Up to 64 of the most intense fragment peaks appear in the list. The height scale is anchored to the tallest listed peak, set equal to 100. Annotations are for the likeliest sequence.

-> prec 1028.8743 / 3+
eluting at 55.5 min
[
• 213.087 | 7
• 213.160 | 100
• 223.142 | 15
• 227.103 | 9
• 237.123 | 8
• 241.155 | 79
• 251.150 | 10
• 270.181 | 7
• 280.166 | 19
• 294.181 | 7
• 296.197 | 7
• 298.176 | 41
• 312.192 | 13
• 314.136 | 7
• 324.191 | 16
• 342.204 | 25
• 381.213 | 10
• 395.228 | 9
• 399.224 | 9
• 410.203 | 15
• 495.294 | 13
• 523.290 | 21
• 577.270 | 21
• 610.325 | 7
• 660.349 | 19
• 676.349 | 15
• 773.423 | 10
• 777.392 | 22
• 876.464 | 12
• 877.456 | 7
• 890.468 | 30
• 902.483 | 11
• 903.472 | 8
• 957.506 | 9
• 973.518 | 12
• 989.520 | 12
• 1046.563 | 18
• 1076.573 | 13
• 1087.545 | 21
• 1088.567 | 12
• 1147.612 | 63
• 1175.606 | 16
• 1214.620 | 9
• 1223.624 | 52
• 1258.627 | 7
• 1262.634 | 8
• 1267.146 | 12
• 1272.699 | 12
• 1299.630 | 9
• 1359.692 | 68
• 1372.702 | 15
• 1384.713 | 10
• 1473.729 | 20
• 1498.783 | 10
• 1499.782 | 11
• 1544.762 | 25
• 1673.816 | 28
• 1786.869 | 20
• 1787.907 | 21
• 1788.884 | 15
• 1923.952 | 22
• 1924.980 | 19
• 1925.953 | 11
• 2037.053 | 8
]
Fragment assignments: 577.270 (y4), 676.349 (y5), 777.392 (y6), 890.468 (y7), 1046.563 (y9), 1147.612 (y10), 1262.634 (y11), 1359.692 (y12), 1473.729 (y13), 1544.762 (y14), 1673.816 (y15), 1786.869 (y16), 1923.952 (y17), 2037.053 (y18), 1223.624 (y22++), 1267.146 (y23++), 241.155 (b2), 342.204 (b3), 1214.620 (y22-H2O++), 1258.627 (y23-NH3++), 223.142 (b2-H2O), 324.191 (b3-H2O), 903.472 (b17-NH3++), 213.160 (a2), 213.087 (int PD), 251.150 (int LH), 270.181 (int GVL), 280.166 (int VTP-H2O), 294.181 (int TPL-H2O), 298.176 (int VTP), 312.192 (int TPL), 314.136 (int PDT), 395.228 (int PLSP), 399.224 (int TPLS), 410.203 (int PPTN), 523.290 (int PPTNL), 660.349 (int PPTNLH)
Rank 1: [+42.0106]-VVTPLSPPTNLHLEANPDTGVLTVSWER
Estimated probability: 0.99
Modifications: acetylation on the N-terminus | Calculated monoisotopic mass: 3083.5928 Da | Error: +2.7 ppm | Bonds covered: 18 of 27 | Protein match: Fibronectin (FN1, P02751) | Protein positions: 1170-1197 | Protein's organism: Homo sapiens | Neutral mass: 3083.601 Da | Order not shown by the fragments: V1-V2, P4-L5, P7-N10, G20-V21, S25-R28

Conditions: Taxon: Homo sapiens. Proteolysis: trypsin. Peptide fragmentation: HCD.